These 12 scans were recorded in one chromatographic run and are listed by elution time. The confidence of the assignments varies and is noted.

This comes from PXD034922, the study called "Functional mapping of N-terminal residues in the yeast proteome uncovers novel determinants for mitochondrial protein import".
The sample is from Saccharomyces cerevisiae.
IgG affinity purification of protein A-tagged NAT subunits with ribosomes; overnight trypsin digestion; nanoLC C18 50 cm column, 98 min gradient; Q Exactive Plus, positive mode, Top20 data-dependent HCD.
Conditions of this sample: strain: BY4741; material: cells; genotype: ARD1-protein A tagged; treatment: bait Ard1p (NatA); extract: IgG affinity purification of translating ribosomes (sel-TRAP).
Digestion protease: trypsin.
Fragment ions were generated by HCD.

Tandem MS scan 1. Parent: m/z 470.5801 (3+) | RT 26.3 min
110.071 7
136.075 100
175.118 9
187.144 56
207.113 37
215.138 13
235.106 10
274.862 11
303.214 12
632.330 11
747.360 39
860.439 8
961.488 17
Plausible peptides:
  YATLTIDEAEKR: secure
Intensity explained: 95%
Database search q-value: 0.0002
Protein match: Transcription initiation factor IIF subunit alpha (TFG1, P41895)
What each peak is: y1+ at 175.118, y2+ at 303.214, y5+ at 632.330, y6+ at 747.360, y7+ at 860.439, y8+ at 961.488, b2+ at 235.106, a2+ at 207.113, internal TL-CO at 187.144, internal TL at 215.138, imm Y at 136.075

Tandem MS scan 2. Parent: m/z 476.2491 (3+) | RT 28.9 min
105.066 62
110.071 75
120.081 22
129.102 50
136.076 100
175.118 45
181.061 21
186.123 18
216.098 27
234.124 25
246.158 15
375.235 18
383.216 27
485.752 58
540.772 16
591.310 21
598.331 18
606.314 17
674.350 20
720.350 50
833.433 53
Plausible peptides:
  SQLQHIESEISR: secure
Intensity explained: 50%
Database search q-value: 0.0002
Protein match: DNA repair protein RAD50 (RAD50, P12753)
What each peak is: y1+ at 175.118, y3+ at 375.235, y5+ at 591.310, y6+ at 720.350, y7+ at 833.433, y8++ at 485.752, y10++ at 606.314, b2+ at 216.098, y9-H2O++ at 540.772, imm H at 110.071

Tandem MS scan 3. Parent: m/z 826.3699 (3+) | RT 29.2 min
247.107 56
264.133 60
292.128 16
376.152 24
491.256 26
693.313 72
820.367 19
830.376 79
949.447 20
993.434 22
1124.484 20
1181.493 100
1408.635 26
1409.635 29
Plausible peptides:
  QYTSTSSSQVNLGMYHSDTNTR: probable
Intensity explained: 87%
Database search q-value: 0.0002
Protein match: GTPase-activating protein BEM2/IPL2 (BEM2, P39960)
What each peak is: y4+ at 491.256, y6+ at 693.313, y7+ at 830.376, y8+ at 993.434, y9+ at 1124.484, y10+ at 1181.493, y12+ at 1408.635, b2+ at 292.128, b3-NH3+ at 376.152, a2+ at 264.133, precursor-H2O+++ at 820.367, y12+ isotope at 1409.635

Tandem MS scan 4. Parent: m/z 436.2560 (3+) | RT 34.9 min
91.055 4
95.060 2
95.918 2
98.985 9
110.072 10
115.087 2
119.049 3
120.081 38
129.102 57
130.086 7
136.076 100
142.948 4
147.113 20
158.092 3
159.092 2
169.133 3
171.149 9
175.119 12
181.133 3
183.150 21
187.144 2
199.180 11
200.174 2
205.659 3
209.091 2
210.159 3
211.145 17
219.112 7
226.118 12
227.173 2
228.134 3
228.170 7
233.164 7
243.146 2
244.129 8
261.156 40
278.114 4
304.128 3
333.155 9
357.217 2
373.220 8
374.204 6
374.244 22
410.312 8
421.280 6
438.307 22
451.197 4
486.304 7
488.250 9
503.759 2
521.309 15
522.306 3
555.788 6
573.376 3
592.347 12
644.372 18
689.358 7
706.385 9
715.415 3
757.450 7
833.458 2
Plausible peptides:
  KVPIYNAFINK: secure
Intensity explained: 69%
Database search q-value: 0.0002
Protein match: U3 small nucleolar RNA-associated protein 5 (UTP5, Q04177)
What each peak is: y1+ at 147.113, y2+ at 261.156, y3+ at 374.244, y4+ at 521.309, y5+ at 592.347, y6+ at 706.385, b2+ at 228.170, b4+ at 438.307, b6+ at 715.415, y1-H2O+ at 129.102, y1-NH3+ at 130.086, y2-H2O+ at 243.146, y2-NH3+ at 244.129, y3-NH3+ at 357.217, y6-NH3+ at 689.358, b2-H2O+ at 210.159, b2-NH3+ at 211.145, b4-NH3+ at 421.280, a2+ at 200.174, a4+ at 410.312, internal AF at 219.112, internal IN at 228.134, internal YN at 278.114, internal NAF at 333.155, internal PIYN at 488.250, imm F at 120.081, imm Y at 136.076

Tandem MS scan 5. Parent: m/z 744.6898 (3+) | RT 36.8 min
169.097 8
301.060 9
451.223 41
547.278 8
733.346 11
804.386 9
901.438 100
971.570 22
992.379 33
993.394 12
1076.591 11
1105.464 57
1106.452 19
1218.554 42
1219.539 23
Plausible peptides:
  MSYNTHEEIIIPAADQASNK: probable
Intensity explained: 74%
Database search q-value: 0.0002
Protein match: RQC trigger complex helicase SLH1 (SLH1, P53327)
What each peak is: y7+ at 733.346, y8+ at 804.386, y9+ at 901.438, y9++ at 451.223, b8+ at 992.379, b9+ at 1105.464, b10+ at 1218.554, internal PA at 169.097

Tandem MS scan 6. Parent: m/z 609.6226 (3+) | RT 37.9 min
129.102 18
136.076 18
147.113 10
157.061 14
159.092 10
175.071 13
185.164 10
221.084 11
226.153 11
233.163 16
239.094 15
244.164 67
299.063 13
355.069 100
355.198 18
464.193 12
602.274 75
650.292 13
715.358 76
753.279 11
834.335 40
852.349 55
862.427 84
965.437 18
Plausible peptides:
  SDPNHDSVIFLNDEPK: probable
Intensity explained: 70%
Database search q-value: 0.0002
Protein match: Tryptophan--tRNA ligase, mitochondrial (MSW1, P04803)
What each peak is: y1+ at 147.113, y2+ at 244.164, y5+ at 602.274, y6+ at 715.358, y7+ at 862.427, b7+ at 753.279, b8+ at 852.349, b9+ at 965.437, y1-H2O+ at 129.102, y2-H2O+ at 226.153, y3-H2O+ at 355.198, b8-H2O+ at 834.335, a2+ at 175.071, internal PNHDSV at 650.292

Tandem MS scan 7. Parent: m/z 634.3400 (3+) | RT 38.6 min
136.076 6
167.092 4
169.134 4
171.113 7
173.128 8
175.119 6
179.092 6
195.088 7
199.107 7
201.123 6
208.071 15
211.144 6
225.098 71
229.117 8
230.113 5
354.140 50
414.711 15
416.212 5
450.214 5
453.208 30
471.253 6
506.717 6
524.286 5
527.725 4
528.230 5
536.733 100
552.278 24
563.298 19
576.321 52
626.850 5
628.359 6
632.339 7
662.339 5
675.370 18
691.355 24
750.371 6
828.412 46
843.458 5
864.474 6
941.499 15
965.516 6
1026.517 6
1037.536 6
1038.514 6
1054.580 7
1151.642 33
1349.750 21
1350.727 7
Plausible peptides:
  SHEVVPTPLIHQISGMR: secure
Intensity explained: 69%
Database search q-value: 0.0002
Protein match: Serine/threonine-protein kinase RIO2 (RIO2, P40160)
What each peak is: y1+ at 175.119, y4+ at 450.214, y5+ at 563.298, y6+ at 691.355, y7+ at 828.412, y7++ at 414.711, y8+ at 941.499, y8++ at 471.253, y9+ at 1054.580, y10+ at 1151.642, y10++ at 576.321, y11++ at 626.850, y12+ at 1349.750, y12++ at 675.370, b2+ at 225.098, b3+ at 354.140, b4+ at 453.208, b5+ at 552.278, b7+ at 750.371, a5+ at 524.286, internal PT-CO at 171.113, internal IS-CO at 173.128, internal PT at 199.107, internal IS at 201.123, internal PL at 211.144, internal EV at 229.117

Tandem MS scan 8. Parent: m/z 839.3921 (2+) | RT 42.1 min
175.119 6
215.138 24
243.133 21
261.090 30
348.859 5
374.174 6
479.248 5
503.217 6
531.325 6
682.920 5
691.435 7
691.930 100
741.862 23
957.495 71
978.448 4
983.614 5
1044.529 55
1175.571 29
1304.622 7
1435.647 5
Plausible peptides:
  EIMEMSPEAEGTVVR: secure
Intensity explained: 64%
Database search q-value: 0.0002
Protein match: Antiviral helicase SKI2 (SKI2, P35207)
What each peak is: y1+ at 175.119, y5+ at 531.325, y9+ at 957.495, y9++ at 479.248, y10+ at 1044.529, y11+ at 1175.571, y12+ at 1304.622, y13+ at 1435.647, b2+ at 243.133, b3+ at 374.174, b4+ at 503.217, a2+ at 215.138, internal ME at 261.090

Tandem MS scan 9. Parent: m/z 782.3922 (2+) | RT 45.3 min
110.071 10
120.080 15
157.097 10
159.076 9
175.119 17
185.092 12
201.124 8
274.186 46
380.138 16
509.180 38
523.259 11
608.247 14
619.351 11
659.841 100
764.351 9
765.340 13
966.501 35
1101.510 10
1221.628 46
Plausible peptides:
  SASPPASPSYPSIFR: probable
Intensity explained: 63%
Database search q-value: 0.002
Protein match: Serine/threonine-protein kinase BCK1/SLK1/SSP31 (BCK1, Q01389)
What each peak is: y1+ at 175.119, y5+ at 619.351, y8+ at 966.501, y11+ at 1221.628, y12++ at 659.841, b2+ at 159.076, b9-H2O+ at 764.351, internal SP-CO at 157.097, internal SP at 185.092, internal SI at 201.124, imm F at 120.080

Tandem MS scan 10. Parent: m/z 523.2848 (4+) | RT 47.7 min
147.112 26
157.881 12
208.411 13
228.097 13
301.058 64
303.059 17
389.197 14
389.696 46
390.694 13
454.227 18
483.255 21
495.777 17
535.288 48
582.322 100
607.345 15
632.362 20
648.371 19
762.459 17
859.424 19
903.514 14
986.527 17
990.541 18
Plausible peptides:
  KPEGAVYNQISSALEDLKK: probable
Intensity explained: 48%
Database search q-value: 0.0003
Protein match: SMY2 homolog 2 (SYH1, Q02875)
What each peak is: y1+ at 147.112, y5+ at 632.362, y8+ at 903.514, y9+ at 990.541, y9++ at 495.777, b5+ at 483.255, b6+ at 582.322, b8+ at 859.424, y11-H2O++ at 607.345, internal PEGAV at 454.227

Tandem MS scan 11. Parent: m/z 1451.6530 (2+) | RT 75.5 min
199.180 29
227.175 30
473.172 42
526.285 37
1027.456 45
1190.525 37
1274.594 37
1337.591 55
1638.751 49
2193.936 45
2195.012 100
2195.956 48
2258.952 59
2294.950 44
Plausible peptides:
  LIETSTPMEDFATEFYNNYSM[Oxidation]QVR: uncertain
What each peak is: y8+ at 1027.456, y9+ at 1190.525, y10+ at 1337.591, b2+ at 227.175, y18-CH4SO+ at 2193.936, b5-H2O+ at 526.285, a2+ at 199.180, internal PMED at 473.172

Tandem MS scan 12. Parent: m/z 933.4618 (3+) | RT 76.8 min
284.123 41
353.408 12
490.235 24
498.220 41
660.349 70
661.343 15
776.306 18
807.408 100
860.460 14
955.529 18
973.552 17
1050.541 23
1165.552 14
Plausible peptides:
  IALGSGVDFIPADVDYDGSVFGLNNSR: probable
Intensity explained: 79%
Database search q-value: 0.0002
Protein match: Ubiquitin ligase-binding protein BUL1 (BUL1, P48524)
What each peak is: y4+ at 490.235, y6+ at 660.349, y7+ at 807.408, y10+ at 1050.541, y11+ at 1165.552, b9+ at 860.460, b10+ at 973.552, b10-H2O+ at 955.529, internal PADVD at 498.220